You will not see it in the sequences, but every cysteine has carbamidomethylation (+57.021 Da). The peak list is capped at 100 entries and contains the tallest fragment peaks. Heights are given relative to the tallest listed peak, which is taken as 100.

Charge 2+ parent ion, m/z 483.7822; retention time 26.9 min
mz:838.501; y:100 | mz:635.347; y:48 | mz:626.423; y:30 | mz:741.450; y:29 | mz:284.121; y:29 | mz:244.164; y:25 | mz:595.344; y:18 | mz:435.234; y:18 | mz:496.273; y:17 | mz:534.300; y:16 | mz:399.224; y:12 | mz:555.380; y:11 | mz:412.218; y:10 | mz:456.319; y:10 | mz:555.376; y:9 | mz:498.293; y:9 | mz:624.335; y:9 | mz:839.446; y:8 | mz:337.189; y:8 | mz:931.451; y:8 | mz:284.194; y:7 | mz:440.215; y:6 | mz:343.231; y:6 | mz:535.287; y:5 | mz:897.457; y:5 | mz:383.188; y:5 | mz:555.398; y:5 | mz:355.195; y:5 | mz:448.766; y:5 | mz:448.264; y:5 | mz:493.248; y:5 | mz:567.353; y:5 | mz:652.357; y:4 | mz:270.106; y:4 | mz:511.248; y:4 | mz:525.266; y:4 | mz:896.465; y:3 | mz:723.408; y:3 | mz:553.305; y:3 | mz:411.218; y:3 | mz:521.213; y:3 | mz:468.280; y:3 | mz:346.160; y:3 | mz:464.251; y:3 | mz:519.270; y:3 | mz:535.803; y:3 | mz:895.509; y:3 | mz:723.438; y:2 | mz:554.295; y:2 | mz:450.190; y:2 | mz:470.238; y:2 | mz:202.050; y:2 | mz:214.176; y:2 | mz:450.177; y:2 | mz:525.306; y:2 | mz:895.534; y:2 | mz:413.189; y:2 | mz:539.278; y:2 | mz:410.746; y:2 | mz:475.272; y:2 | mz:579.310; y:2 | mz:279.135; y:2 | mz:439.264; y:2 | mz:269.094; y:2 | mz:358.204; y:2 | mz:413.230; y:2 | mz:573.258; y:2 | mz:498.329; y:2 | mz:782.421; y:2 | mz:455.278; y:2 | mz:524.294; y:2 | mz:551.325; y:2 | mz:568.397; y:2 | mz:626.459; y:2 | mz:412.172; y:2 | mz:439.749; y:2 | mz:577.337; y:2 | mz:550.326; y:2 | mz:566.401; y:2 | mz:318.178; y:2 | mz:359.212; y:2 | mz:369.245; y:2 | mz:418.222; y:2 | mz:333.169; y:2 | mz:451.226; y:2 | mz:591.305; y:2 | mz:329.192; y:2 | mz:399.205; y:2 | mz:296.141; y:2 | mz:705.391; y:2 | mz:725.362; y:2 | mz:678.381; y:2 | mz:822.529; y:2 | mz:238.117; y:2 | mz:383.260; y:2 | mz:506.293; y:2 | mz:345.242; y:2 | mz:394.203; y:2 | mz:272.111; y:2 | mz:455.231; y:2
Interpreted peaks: y2 244.16, y3 343.23, y4 456.32, y5 555.38, y6 626.42, y7 741.45, y8 838.50, y9 895.53, y9^2 448.26, b6 511.25, b7 624.34, b8 723.41, y7-H2O 723.44, y8-H2O^2 410.75, y9-H2O^2 439.26, y9-NH3^2 439.75, b6-H2O 493.25, b8-H2O 705.39, p-NH3^2 475.27, internal GPD 270.11, internal PDA 284.12, internal AVL 284.19, internal DAVL 399.22, internal PDAVL 496.27, internal PDAVLV 595.34, y9^2 isotope 448.77
Sequences that fit:
* AGPDAVLVPK - 99%
Mods: none
Mass error: -4.9 ppm
Matched intensity: 54%
Source protein: Citrate lyase beta chain/citryl-CoA lyase subunit (CCNA_03774, A0A0H3CCF9)
Species: Caulobacter vibrioides
Neutral mass: 965.550 Da
Specificity: one end was not made by the enzyme
Residues the ladder does not order: P9-K10

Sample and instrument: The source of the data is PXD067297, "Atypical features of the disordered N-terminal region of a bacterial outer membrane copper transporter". The sample was taken from Caulobacter vibrioides NA1000. Experimental condition: strain: NA1000; medium: PYE. The digestion used trypsin. Instrument | timsTOF Pro.